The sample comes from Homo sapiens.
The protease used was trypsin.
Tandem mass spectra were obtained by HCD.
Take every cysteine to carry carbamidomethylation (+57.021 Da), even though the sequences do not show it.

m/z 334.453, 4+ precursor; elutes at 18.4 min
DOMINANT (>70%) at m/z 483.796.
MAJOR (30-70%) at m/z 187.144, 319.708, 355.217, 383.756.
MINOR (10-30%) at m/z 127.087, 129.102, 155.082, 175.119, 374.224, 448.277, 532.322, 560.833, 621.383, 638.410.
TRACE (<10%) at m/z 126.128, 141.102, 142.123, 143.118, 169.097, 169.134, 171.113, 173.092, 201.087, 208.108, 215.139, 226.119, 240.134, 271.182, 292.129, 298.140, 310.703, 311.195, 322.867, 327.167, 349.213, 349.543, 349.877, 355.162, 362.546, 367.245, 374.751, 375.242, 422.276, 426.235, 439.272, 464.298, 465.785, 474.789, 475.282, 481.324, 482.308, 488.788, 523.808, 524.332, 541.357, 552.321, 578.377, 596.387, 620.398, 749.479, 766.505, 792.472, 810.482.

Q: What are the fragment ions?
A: y1 +R 175.12, y4 +PLR 541.36, y4++ 271.18, y5 +P 638.41, y5++ 319.71, y6 +K 766.51, y6++ 383.76, y7++ +E 448.28, y8++ +A 483.80, y8+++ 322.87, y9++ +P 532.32, y9+++ 355.22, y10++ +G 560.83, y10+++ 374.22, b2 +TL 215.14, y4-NH3 524.33, y5-NH3 621.38, y5-NH3++ 311.20, y6-NH3 749.48, y6-NH3++ 375.24, y7-H2O++ 439.27, y8-H2O++ 474.79, y8-NH3++ 475.28, y9-NH3++ 523.81, y10-NH3++ 552.32, a2 187.14, internal GP-CO 127.09, internal PA-CO 141.10, internal LG-CO 143.12, internal GP 155.08, internal PA 169.10, internal LG 171.11, internal AE-CO 173.09, internal AE 201.09, internal GPA 226.12, internal PAE 298.14, internal GPAE 355.16, internal PLR 367.25, internal PAEK 426.24, internal PPLR 464.30

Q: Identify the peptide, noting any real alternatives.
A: TLGPAEKPPLRR
Confidence in the match: confident, 99%

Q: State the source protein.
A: CapZ-interacting protein (RCSD1, Q6JBY9), residues 230 to 241.

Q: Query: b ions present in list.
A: b2.

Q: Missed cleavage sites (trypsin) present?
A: Cleavage did not occur after R11; the total is 1.